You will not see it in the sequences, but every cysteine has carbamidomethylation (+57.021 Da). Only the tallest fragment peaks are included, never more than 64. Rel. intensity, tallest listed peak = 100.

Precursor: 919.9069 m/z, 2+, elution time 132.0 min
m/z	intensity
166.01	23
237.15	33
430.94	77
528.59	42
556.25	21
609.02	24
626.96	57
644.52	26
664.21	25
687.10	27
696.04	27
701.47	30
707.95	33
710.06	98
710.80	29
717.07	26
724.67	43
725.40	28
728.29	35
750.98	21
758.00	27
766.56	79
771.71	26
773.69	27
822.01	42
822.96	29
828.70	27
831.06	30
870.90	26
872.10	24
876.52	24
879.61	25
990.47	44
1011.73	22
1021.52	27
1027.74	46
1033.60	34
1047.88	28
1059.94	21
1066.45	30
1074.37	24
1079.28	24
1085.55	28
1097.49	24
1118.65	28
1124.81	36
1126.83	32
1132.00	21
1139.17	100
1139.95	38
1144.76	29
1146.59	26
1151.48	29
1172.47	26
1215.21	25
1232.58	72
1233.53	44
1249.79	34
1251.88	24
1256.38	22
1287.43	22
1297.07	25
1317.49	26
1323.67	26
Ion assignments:
166.01: y1 +F
237.15: y2 +A
664.21: y6
990.47: b9
1118.65: b10 +Q
1232.58: b12 +GG
1146.59: y11-18
1233.53: b12+i
Ranking:
1. TLTDEDEADQGGWLAAF: 70%
Neutral mass: 1837.799 Da

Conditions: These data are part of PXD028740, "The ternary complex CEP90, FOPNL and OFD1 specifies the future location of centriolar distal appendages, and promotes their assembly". Sample from Homo sapiens. The sample: strain: HEK293 Flp-In T-REx; material: centrosome-nucleus complexes; extract: streptavidin pull-down (BioID). Digestion protease: trypsin. Fragmentation by CID; spectra measured on Orbitrap Fusion. Fragment m/z values are accurate only to about 0.5.